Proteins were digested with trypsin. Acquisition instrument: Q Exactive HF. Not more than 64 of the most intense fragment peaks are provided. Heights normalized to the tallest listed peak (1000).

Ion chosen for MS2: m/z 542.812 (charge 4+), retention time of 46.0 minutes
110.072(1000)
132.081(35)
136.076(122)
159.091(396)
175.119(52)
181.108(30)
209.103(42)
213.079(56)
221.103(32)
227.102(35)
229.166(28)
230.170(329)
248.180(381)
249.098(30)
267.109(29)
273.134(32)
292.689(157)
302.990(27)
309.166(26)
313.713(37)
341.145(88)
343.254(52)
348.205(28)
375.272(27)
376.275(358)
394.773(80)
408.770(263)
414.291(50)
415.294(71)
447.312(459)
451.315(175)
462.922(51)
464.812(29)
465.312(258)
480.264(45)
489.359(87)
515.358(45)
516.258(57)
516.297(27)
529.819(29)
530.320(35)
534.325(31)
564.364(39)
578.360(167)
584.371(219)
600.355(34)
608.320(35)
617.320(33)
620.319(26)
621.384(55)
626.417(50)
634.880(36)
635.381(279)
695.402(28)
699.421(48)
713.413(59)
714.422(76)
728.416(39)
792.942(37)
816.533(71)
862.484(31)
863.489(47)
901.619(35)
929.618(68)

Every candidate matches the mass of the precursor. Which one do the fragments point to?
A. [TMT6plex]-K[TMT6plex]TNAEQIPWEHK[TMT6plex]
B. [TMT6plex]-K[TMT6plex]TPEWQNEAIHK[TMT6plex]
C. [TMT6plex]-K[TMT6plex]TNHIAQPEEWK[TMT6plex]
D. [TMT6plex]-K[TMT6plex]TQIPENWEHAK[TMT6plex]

D, that is, [TMT6plex]-K[TMT6plex]TQIPENWEHAK[TMT6plex]. b and y ions matched in the spectrum: 1 for A, 3 for B, 1 for C and 14 for D.

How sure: very high, 99%
What each peak is: imm H 110.072, imm W 159.091, internal-HA-CO 181.108, internal-HA 209.103, internal-PE 227.102, cleaved tag 230.170, internal-EH-H2O 249.098, internal-EH 267.109, y3++ 292.689, internal-PEN 341.145, y4-H2O++ 348.205, y1 376.275, b3++ 408.770, y2 447.312, b4++ 465.312, b6++ 578.360, y3 584.371, y8++ 620.319, b7++ 635.381, y4-H2O 695.402, y4 713.413, b8++ 728.416, b9++ 792.942, b3 816.533, a4 901.619, b4 929.618
Further peaks fit a co-eluting peptide: [TMT6plex]-IGAEVYHHLK[TMT6plex] [z=3] - y2 489.359, b4 600.355, y3 626.417, b5 699.421, b6 862.484